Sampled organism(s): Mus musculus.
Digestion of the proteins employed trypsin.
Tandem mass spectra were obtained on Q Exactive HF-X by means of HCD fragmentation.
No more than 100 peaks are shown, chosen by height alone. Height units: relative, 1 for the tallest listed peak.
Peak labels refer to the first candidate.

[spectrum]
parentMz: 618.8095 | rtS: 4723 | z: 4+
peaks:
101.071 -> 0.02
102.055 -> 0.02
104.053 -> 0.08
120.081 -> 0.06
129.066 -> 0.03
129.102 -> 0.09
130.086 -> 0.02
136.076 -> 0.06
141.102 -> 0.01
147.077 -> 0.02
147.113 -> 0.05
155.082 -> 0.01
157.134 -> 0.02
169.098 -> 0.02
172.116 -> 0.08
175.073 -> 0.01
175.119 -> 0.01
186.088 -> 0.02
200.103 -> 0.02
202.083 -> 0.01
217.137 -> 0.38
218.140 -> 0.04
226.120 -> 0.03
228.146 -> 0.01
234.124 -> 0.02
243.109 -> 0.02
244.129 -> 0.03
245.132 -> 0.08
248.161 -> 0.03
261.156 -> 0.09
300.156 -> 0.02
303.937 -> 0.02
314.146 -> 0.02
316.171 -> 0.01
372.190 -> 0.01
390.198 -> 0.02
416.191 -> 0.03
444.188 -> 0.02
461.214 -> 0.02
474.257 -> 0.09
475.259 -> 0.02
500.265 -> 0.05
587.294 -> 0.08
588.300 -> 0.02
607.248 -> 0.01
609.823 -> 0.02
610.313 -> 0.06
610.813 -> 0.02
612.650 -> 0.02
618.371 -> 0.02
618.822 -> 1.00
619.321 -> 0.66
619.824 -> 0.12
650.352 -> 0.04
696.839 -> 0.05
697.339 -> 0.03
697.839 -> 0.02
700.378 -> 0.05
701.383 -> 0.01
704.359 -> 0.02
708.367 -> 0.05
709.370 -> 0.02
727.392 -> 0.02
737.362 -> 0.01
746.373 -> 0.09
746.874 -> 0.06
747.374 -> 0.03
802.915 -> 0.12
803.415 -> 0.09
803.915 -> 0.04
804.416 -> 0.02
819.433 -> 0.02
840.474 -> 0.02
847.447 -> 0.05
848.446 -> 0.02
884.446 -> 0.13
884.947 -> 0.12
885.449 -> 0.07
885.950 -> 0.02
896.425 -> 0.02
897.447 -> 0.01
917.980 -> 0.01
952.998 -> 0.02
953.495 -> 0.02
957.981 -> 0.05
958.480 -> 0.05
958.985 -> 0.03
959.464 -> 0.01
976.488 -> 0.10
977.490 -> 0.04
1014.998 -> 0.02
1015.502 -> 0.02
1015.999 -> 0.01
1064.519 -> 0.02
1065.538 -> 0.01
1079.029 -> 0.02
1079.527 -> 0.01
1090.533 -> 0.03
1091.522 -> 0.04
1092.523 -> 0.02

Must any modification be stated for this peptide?
Nope.

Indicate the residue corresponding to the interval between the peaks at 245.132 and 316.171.
Measured gap 71.039 versus residue mass 71.037: a match to alanine (A).

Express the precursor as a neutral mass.
The expression (m/z − 1.00728) × 4 evaluates to 2471.209 Da.

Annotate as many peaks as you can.
147.113 y1 | 248.161 y2 | 474.257 y4 | 708.367 y6 | 896.425 y8 | 1064.519 y10 | 696.839 y13 2+ | 746.373 y14 2+ | 802.915 y15 2+ | 884.446 y16 2+ | 957.981 y17 2+ | 1014.998 y18 2+ | 1079.029 y20 2+ | 245.132 b2 | 316.171 b3 | 129.102 y1-H2O | 130.086 y1-NH3 | 737.362 y14-H2O 2+ | 217.137 a2 | 101.071 internal AG-CO | 129.066 internal AG | 141.102 internal PA-CO | 169.098 internal PA | 186.088 internal AN | 200.103 internal AGA | 226.120 internal PAG | 243.109 internal GAN | 314.146 internal AGAN | 461.214 internal PHPE | 102.055 immonium E | 104.053 immonium M | 120.081 immonium F | 136.076 immonium Y | 218.140 a2 13C | 475.259 y4 13C | 697.339 y13 2+ 13C | 697.839 y13 2+ 13C2 | 709.370 y6 13C | 746.874 y14 2+ 13C | 747.374 y14 2+ 13C2 | 803.415 y15 2+ 13C | 803.915 y15 2+ 13C2 | 804.416 y15 2+ 13C3 | 884.947 y16 2+ 13C | 885.449 y16 2+ 13C2 | 885.950 y16 2+ 13C3 | 958.480 y17 2+ 13C | 958.985 y17 2+ 13C2 | 1015.502 y18 2+ 13C | 1015.999 y18 2+ 13C2 | 1079.527 y20 2+ 13C

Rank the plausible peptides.
MIAGANFYIVGRDPAGMPHPETK
Confidence: 99%
Likely co-fragmented peptide: RAPFDLFENK [z=2] - 228.146 b2 | 261.156 y2 | 390.198 y3 | 587.294 b5 | 650.352 y5 | 700.378 b6 | 847.447 b7 | 976.488 b8 | 1090.533 b9